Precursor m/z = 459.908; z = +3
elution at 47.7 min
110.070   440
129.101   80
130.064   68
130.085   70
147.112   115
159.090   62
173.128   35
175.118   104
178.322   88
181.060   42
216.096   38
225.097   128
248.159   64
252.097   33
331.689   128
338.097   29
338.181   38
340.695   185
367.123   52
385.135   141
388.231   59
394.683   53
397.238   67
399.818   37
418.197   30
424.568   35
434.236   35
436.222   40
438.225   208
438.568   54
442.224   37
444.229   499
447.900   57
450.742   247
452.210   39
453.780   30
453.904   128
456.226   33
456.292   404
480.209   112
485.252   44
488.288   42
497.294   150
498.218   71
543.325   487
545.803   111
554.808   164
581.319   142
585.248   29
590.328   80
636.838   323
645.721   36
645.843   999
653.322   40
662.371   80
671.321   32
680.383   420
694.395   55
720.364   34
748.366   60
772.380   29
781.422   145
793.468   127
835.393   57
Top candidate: SQ[-17.0265]ADSLLHSPALR, leaning
Measured neutral mass: 1376.702 Da
Fragment annotation:
y12++ 645.843
y5 543.325
imm. H 110.070
y6 680.383
y4 456.292
y12-H2O++ 636.838
y6++ 340.695
y10++ 554.808
y9++ 497.294
y11-H2O++ 581.319
b4 385.135
y6-H2O++ 331.689
precursor-H2O+++ 453.904
internal-HS 225.097
y7 793.468
y10-H2O++ 545.803
y1 175.118
y11++ 590.328
y6-H2O 662.371
y7++ 397.238
y7-H2O++ 388.231
b8 835.393
b4-H2O 367.123
b2-H2O 181.060
y9-H2O++ 488.288
internal-LHS 338.181
b3-H2O 252.097
y8++ 453.780
b8++ 418.197
b6 585.248

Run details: Organisms in this study: Yarrowia lipolytica and Rhodotorula toruloides. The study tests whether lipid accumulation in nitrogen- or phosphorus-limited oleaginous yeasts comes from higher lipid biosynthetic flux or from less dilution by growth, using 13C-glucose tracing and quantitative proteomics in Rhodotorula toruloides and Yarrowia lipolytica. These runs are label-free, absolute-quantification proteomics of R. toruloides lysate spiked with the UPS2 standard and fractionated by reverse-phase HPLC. Sample conditions: strain: IFO0880; material: cells; method: label-free data-dependent acquisition, Orbitrap Fusion Lumos. The enzyme used for digestion was trypsin. Precursors were fragmented using HCD.